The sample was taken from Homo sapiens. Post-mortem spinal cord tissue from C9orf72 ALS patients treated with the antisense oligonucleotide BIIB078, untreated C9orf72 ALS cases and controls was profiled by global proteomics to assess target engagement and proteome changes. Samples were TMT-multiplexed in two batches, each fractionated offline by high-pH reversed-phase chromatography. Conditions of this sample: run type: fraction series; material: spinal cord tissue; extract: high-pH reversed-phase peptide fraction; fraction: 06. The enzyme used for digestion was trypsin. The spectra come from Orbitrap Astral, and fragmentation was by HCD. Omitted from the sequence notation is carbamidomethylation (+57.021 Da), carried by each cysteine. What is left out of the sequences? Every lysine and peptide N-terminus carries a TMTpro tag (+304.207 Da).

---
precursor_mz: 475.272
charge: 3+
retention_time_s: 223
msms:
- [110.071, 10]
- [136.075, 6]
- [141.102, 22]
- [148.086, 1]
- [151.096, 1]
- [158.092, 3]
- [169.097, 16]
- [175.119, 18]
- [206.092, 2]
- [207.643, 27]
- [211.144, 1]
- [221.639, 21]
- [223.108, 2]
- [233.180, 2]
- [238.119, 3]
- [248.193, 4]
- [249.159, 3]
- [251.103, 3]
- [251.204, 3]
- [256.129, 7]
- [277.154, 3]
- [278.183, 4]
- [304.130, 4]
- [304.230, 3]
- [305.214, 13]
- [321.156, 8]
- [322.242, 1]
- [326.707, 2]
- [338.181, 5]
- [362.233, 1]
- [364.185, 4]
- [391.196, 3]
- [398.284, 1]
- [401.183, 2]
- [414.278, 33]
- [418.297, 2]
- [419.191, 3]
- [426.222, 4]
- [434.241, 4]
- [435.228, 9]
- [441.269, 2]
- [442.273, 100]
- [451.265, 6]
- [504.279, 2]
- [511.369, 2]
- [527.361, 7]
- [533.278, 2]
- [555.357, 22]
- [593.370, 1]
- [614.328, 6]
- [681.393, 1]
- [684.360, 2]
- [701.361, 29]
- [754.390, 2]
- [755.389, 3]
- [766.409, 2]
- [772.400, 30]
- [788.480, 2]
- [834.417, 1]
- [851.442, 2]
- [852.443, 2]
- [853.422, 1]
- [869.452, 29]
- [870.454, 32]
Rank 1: HLPASYLYR
Posterior probability: 0.99
Modifications: only the fixed ones
Chemical formula: C61[13C]7H103N15[15N]2O16
Calculated mass: 1422.7944 Da
Explained intensity: 80%
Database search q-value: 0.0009
Protein's organism: Homo sapiens
Precursor neutral mass: 1422.794 Da
Order taken from the database: none
Marked peaks:
110.071,imm(H)
136.075,imm(Y)
141.102,internal-PA-CO
158.092,y1-NH3
169.097,internal-PA
175.119,y1
211.144,internal-LP
221.639,b1^2
223.108,internal-SY-CO
238.119,internal-PAS-H2O
249.159,internal-YL-CO
251.103,internal-SY
256.129,internal-PAS
277.154,internal-YL
278.183,b2^2
305.214,whole tag
321.156,y2-NH3
326.707,b3^2
338.181,y2
364.185,internal-SYL
414.278,a1
419.191,internal-PASY
426.222,y7-H2O^2
434.241,y3-NH3
435.228,y7^2
442.273,b1
451.265,y3
527.361,a2
555.357,b2
614.328,y4
701.361,y5
754.390,y6-H2O
772.400,y6
851.442,y7-H2O
869.452,y7